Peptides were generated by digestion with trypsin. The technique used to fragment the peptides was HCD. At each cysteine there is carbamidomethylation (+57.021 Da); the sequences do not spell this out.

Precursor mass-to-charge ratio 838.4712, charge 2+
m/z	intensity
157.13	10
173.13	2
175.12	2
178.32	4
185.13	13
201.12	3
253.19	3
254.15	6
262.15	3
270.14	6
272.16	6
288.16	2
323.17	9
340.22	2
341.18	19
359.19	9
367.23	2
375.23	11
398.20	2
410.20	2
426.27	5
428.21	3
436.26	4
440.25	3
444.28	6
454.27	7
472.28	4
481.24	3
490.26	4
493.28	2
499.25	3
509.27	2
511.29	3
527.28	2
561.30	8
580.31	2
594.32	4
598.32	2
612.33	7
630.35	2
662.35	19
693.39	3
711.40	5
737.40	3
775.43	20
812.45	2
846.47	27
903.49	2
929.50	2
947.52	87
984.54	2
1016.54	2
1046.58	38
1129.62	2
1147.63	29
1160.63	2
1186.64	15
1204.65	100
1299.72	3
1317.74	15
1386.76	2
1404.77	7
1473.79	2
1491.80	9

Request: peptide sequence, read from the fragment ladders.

A precursor at m/z 838.4712 with charge 2+ means a neutral mass of 1674.928 Da.

y ions, from the C-terminus, starting at water plus a proton (19.018):
y1 175.12: +156.10 = R
y2 262.15: +87.03 = S
y3 375.23: +113.08 = L/I
y4 490.26: +115.03 = D
y5 561.30: +71.04 = A
y6 662.35: +101.05 = T
y7 775.43: +113.08 = L/I
y8 846.47: +71.04 = A
y9 947.52: +101.05 = T
y10 1046.58: +99.06 = V
y11 1147.63: +101.05 = T
y12 1204.65: +57.02 = G
y13 1317.74: +113.09 = L/I
y14 1404.77: +87.03 = S
y15 1491.80: +87.03 = S
Delta mass, final y ion to intact peptide (MH+): 184.14 = maybe A + L/I; order not shown

b ladder, read from the N-terminal end, beginning with a proton (1.007):
b2 185.13: +184.12 = maybe A + L/I; order not shown
b3 272.16: +87.03 = S
b4 359.19: +87.03 = S
b5 472.28: +113.09 = L/I
b7 630.35: +158.07 = maybe A + S, or G + T; order not shown

Together the steps give {184.12}SSLGTVTALTADLSR, with each open stretch written as its mass. Read L as L or I.

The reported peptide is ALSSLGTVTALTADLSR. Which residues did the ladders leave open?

184.12 = AL (calculated 184.121)
Peptide mass: 1674.915 Da (calculated).

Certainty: 0.90
Fragment ions: a(2) (157.13) | int LS-CO (173.13) | y(1) (175.12) | b(2) (185.13) | int LS (201.12) | b(3)-H2O (254.15) | y(2) (262.15) | int LSS-H2O (270.14) | b(3) (272.16) | int LSS (288.16) | b(4)-H2O (341.18) | b(4) (359.19) | y(3) (375.23) | a(5) (444.28) | b(5)-H2O (454.27) | b(5) (472.28) | y(4) (490.26) | b(6)-H2O (511.29) | y(5) (561.30) | b(7)-H2O (612.33) | b(7) (630.35) | y(6) (662.35) | b(8)-H2O (711.40) | y(15)-H2O²⁺ (737.40) | y(7) (775.43) | b(9)-H2O (812.45) | y(8) (846.47) | y(9)-H2O (929.50) | y(9) (947.52) | y(10) (1046.58) | y(11)-H2O (1129.62) | y(11) (1147.63) | y(12)-H2O (1186.64) | y(12) (1204.65) | y(13)-H2O (1299.72) | y(13) (1317.74) | y(14)-H2O (1386.76) | y(14) (1404.77) | y(15)-H2O (1473.79) | y(15) (1491.80)